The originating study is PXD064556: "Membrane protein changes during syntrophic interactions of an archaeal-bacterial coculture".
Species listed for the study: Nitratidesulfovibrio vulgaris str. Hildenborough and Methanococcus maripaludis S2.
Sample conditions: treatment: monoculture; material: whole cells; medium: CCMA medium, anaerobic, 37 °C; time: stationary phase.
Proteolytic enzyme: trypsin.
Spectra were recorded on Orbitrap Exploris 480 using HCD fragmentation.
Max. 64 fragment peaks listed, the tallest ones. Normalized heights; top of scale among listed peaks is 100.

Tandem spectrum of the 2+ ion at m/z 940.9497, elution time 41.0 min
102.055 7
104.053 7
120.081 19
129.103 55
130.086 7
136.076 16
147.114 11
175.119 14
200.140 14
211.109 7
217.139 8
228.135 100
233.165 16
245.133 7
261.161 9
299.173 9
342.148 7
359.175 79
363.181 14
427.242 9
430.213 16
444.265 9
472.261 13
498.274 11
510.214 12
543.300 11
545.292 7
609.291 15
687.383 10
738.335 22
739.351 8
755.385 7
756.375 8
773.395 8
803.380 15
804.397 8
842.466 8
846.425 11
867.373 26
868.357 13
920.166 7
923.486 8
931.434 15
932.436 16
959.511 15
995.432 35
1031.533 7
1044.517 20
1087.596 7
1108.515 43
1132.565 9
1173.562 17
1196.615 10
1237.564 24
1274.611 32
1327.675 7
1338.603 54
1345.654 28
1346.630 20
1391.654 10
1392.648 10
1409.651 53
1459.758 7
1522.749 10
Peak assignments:
y1: 175.119
y3: 363.181
y4: 510.214
y5: 609.291
y6: 738.335
y7: 867.373
y8: 995.432
y9: 1108.515
y10: 1237.564
y11: 1338.603
y12: 1409.651
y13: 1522.749
b2: 228.135
b3: 359.175
b4: 472.261
b5: 543.300
b7: 773.395
y5-CH4SO: 545.292
y7-CH4SO: 803.380
y8-CH4SO: 931.434
y9-CH4SO: 1044.517
y10-CH4SO: 1173.562
y11-CH4SO: 1274.611
y12-CH4SO: 1345.654
y12-H2O: 1391.654
b2-NH3: 211.109
b3-NH3: 342.148
b7-H2O: 755.385
a2: 200.140
a4: 444.265
precursor-NH3^2+: 932.436
ML-CO internal: 217.139
ML internal: 245.133
NMLA internal: 430.213
immonium E: 102.055
immonium M: 104.053
y12-H2O M+1: 1392.648
Proposed peptides:
#1 LNMLATELQEEVM(+15.99)GMR 95%
PTMs: oxidation on M13; Molecular formula: C77H133N21O27S3; Theoretical neutral mass: 1879.8842 Da; Precursor error: +0.3 ppm; Share of listed intensity explained: 71%; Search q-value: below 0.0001; Protein: Chemotaxis protein CheA (cheA, Q6LYR1); Position in protein: 589-604; Observed mass: 1879.885 Da; Residues whose order the peaks leave open: L1-N2, G14-M15